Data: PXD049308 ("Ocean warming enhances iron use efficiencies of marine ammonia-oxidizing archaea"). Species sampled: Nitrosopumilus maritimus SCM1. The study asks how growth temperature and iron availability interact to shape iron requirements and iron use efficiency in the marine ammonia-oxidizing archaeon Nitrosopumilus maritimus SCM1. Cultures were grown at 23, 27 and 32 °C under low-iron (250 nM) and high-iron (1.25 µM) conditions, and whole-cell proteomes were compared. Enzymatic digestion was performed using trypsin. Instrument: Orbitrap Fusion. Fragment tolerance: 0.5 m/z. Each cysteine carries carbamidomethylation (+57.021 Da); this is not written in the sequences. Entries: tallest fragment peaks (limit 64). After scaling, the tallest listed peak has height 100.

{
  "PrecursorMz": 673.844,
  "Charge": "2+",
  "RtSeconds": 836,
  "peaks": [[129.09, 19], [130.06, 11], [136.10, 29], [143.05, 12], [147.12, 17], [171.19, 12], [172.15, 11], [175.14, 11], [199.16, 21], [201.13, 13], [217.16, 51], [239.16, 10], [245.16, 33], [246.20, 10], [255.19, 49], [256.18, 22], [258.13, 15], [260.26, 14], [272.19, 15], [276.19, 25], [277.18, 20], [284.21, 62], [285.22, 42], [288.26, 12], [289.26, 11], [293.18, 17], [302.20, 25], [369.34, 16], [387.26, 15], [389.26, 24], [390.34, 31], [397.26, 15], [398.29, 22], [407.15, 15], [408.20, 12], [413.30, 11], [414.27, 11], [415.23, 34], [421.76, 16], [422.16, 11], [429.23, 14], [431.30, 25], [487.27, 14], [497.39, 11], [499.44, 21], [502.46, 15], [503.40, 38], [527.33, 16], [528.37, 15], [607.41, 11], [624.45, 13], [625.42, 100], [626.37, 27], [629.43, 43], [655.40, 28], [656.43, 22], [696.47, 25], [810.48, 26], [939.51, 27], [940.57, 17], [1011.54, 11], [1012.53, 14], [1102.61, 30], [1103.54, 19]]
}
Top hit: MLYENAPPNAVK
How sure: near certain
Mods: none
Theoretical neutral mass: 1345.6700 Da
Matched intensity: 38%
Bond coverage: 9 of 11
Species: Nitrosopumilus maritimus
Stretches of unproven order: M1-L2, N9-A10
What each peak is: 147.12 = y1, 246.20 = y2, 431.30 = y4, 528.37 = y5, 625.42 = y6, 696.47 = y7, 810.48 = y8, 939.51 = y9, 1102.61 = y10, 245.16 = b2, 408.20 = b3, 129.09 = y1-18, 413.30 = y4-18, 390.34 = b3-18, 1012.53 = b9-18, 217.16 = a2, 136.10 = imm. Y, 626.37 = y6 13C, 940.57 = y9 13C, 1103.54 = y10 13C